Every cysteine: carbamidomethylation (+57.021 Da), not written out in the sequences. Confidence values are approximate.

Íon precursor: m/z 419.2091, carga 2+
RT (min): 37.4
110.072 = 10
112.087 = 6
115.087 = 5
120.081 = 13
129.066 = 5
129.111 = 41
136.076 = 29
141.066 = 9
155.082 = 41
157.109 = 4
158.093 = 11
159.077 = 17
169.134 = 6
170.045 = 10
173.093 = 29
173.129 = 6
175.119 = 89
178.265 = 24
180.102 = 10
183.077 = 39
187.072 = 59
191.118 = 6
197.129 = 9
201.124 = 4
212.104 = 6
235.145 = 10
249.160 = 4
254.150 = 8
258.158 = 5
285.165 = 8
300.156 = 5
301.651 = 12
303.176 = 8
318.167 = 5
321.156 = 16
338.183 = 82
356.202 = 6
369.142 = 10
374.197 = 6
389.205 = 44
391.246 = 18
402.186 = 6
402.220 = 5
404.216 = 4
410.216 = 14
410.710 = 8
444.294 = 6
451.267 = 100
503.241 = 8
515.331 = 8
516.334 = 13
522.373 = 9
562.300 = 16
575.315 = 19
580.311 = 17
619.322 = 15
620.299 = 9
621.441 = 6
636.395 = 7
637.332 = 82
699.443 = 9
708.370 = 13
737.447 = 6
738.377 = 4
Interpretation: EAGEIYR
Reliability: very high
Other contenders: none found
Precursor mass error: +1.0 ppm | Intensity explained: 58% | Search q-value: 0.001 | Source protein: Hypothetical conserved protein (RHE_CH01976, Q2K8S5) | Protein positions: 140-146 | Neutral mass: 836.404 Da | Residues whose order the peaks leave open: none
Peak assignments: 175.119 [y1+] | 338.183 [y2+] | 451.267 [y3+] | 580.311 [y4+] | 637.332 [y5+] | 708.370 [y6+] | 157.109 [y1-H2O+] | 158.093 [y1-NH3+] | 321.156 [y2-NH3+] | 562.300 [y4-H2O+] | 619.322 [y5-H2O+] | 183.077 [b2-H2O+] | 369.142 [b4-H2O+] | 173.093 [a2+] | 129.066 [internal AG] | 159.077 [internal GE-CO] | 187.072 [internal GE] | 300.156 [internal GEI] | 112.087 [R-NH3 immonium] | 136.076 [Y immonium]

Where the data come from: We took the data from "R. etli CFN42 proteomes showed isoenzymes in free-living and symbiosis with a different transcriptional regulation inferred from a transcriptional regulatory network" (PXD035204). Species sampled: Rhizobium etli CFN 42. Sample conditions: strain: CFN42; material: free-living cells; setting: free-living culture; time: 6 h growth; medium: minimal medium with ammonium chloride and succinate. Proteins were digested with trypsin. MS/MS on LTQ, fragmentation by HCD.